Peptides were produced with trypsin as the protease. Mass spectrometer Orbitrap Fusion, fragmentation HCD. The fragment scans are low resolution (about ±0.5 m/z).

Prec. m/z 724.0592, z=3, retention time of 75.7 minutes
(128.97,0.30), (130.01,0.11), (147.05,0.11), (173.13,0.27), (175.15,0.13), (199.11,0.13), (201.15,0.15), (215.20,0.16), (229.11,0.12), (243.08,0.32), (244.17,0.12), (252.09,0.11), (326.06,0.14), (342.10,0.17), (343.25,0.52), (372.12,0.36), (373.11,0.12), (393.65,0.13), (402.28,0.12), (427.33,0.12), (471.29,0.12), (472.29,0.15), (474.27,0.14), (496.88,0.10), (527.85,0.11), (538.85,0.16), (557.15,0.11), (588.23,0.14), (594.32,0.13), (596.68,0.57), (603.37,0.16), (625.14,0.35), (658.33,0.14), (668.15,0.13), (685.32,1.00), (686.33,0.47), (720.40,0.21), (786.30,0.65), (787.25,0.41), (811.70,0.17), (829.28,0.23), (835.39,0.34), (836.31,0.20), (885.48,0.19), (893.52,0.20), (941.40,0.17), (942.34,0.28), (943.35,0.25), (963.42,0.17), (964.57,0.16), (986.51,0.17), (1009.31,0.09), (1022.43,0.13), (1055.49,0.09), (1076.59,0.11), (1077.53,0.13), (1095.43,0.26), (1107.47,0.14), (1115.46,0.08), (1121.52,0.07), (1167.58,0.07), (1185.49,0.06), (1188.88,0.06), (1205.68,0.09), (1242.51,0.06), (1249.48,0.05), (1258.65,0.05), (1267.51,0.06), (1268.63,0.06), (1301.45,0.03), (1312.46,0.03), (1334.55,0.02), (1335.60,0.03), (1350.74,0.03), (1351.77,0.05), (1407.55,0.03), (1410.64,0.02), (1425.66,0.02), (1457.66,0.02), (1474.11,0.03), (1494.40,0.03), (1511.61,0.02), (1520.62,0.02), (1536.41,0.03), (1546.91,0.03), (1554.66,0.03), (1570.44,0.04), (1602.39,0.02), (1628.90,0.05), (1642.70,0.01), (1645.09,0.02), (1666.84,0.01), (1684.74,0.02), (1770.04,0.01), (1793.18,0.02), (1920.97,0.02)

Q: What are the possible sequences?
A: [+42.0106]-ADLEKETLLETVTPGEVRK [99%]

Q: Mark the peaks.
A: y6+ at 685.32 | y7+ or y14++ at 786.30 | y6++ at 343.25 | y6+ isotope at 686.33 | y1-H2O+ at 128.97 | b8+ at 942.34 | b7+ at 829.28 | y8+ at 885.48 | y9+ at 986.51 | b3+ at 342.10 | y5+ at 588.23 | y7++ at 393.65 | y3+ at 402.28 | b4+ at 471.29 | b2+ at 229.11 | y1+ at 147.05 | b9+ at 1055.49 | y10+ at 1115.46 | b10-NH3+ at 1167.58 | b11-NH3+ at 1268.63 | b11-H2O+ at 1267.51 | y13-NH3+ at 1425.66

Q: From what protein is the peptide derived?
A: Pseudouridylate synthase 1 homolog (pus1.S, A0A1L8HQI8), residues 2 to 20.

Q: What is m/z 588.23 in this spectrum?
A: m/z: 588.23 | Ion: y5+ | Description: the last 5 residues (GEVRK), charge 1+

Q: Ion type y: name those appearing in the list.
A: y1, y3, y5, y6, y7, y8, y9 and y10.

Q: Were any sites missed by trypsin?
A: 2, located after K5 and R18.